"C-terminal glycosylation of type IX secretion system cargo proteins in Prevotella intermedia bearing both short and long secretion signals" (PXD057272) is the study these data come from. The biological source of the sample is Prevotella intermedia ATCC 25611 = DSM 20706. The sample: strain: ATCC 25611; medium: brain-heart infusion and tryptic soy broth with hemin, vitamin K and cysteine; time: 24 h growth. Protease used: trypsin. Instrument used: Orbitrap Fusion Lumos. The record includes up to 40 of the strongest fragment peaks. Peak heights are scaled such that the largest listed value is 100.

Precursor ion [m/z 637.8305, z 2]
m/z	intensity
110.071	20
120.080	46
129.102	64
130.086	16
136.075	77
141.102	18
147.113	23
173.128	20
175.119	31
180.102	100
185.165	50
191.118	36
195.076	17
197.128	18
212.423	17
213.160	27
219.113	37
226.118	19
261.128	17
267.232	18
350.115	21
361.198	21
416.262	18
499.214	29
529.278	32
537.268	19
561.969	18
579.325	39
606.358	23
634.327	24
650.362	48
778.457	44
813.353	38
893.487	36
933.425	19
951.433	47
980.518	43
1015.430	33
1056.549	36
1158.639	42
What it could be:
1. AFYDKAYALGR | near certain
Precursor error: +0.7 ppm
Matched intensity: 34%
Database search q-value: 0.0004
Precursor neutral mass: 1273.646 Da
Assignments: {"175.119": "y1", "416.262": "y4", "579.325": "y5", "650.362": "y6", "778.457": "y7", "893.487": "y8", "1056.549": "y9", "219.113": "b2", "191.118": "a2", "120.080": "immonium F", "136.075": "immonium Y"}